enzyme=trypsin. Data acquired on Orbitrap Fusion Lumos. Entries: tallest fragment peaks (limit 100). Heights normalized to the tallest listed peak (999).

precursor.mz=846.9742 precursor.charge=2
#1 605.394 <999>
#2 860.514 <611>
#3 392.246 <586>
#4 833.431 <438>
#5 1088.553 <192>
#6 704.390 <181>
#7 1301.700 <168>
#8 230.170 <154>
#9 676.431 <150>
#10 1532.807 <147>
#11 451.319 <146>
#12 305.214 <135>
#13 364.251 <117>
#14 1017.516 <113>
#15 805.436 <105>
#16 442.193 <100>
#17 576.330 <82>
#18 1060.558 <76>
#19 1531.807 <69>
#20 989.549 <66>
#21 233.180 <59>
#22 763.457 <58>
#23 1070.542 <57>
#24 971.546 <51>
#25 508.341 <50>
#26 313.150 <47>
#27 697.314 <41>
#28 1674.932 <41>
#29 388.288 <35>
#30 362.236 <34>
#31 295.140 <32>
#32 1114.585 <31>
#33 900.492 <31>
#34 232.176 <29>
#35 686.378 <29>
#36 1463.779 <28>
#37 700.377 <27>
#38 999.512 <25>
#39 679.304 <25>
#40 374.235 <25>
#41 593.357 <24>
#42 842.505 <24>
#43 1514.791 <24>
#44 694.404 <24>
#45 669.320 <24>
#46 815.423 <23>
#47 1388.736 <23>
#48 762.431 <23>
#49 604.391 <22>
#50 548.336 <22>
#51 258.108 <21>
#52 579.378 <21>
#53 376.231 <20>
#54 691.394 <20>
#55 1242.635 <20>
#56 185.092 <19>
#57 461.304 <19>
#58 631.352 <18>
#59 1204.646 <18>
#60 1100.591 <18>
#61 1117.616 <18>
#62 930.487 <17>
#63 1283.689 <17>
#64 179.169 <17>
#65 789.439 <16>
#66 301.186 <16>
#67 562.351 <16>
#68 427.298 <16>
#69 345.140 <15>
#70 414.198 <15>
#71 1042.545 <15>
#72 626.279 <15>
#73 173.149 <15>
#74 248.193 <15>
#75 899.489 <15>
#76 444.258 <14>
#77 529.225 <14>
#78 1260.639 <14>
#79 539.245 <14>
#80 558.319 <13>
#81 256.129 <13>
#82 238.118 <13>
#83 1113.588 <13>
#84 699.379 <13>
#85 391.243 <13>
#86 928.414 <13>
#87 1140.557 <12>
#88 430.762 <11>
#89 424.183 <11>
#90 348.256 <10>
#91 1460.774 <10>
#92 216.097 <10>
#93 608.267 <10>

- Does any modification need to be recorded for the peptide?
  Yes. Present: a TMTpro tag on the N-terminus and a TMTpro tag on K11.

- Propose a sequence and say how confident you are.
  [TMTpro]-SPSQEPSAPGK[TMTpro], probability 99%

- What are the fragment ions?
  185.092 -> int(PS), 216.097 -> int(SQ), 238.118 -> int(PSA-H2O), 256.129 -> int(PSA), 258.108 -> int(QE), 295.140 -> int(PSQ-H2O), 305.214 -> whole tag, 313.150 -> int(PSQ), 345.140 -> int(SQE), 364.251 -> a1, 392.246 -> b1, 430.762 -> y6++, 442.193 -> int(PSQE), 451.319 -> y1, 461.304 -> a2, 508.341 -> y2, 539.245 -> int(PSQEP), 548.336 -> a3, 558.319 -> b3-H2O, 576.330 -> b3, 605.394 -> y3, 626.279 -> int(PSQEPS), 676.431 -> y4, 686.378 -> b4-H2O, 704.390 -> b4, 763.457 -> y5, 805.436 -> a5, 815.423 -> b5-H2O, 833.431 -> b5, 842.505 -> y6-H2O, 860.514 -> y6, 930.487 -> b6, 971.546 -> y7-H2O, 989.549 -> y7, 999.512 -> b7-H2O, 1017.516 -> b7, 1060.558 -> a8, 1070.542 -> b8-H2O, 1088.553 -> b8, 1100.591 -> y8-NH3, 1117.616 -> y8, 1204.646 -> y9, 1242.635 -> b10, 1283.689 -> y10-H2O, 1301.700 -> y10

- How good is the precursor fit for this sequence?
  The mass error is -0.1 ppm, as the calculated m/z is 846.9742.

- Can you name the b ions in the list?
  b1, b3, b4, b5, b6, b7, b8 and b10.

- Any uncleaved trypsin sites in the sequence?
  The peptide contains none.

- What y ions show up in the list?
  y1, y2, y3, y4, y5, y6, y7, y8, y9 and y10.